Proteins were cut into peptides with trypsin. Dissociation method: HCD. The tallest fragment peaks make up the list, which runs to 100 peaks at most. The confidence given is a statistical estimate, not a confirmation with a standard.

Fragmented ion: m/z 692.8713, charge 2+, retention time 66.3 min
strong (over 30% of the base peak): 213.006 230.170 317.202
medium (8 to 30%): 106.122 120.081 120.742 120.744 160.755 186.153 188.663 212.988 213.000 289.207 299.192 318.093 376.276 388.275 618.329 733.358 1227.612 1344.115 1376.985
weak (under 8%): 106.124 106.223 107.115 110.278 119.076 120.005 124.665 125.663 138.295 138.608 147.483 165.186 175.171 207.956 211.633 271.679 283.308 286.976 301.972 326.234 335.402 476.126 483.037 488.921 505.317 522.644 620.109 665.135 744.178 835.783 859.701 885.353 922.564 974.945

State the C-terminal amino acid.
K (lysine).

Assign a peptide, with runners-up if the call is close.
1) (tmt)-SVSDDFEK(tmt) 98%

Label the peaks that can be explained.
120.081: immonium F | 230.170: whole tag | 289.207: a1 | 317.202: b1 | 318.093: int SDD | 376.276: y1 | 388.275: a2 | 505.317: y2 | 618.329: b4 | 733.358: b5

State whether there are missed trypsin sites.
No.

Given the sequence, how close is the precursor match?
With a calculated m/z of 692.8717, the error comes to -0.5 ppm.

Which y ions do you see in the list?
y1 and y2.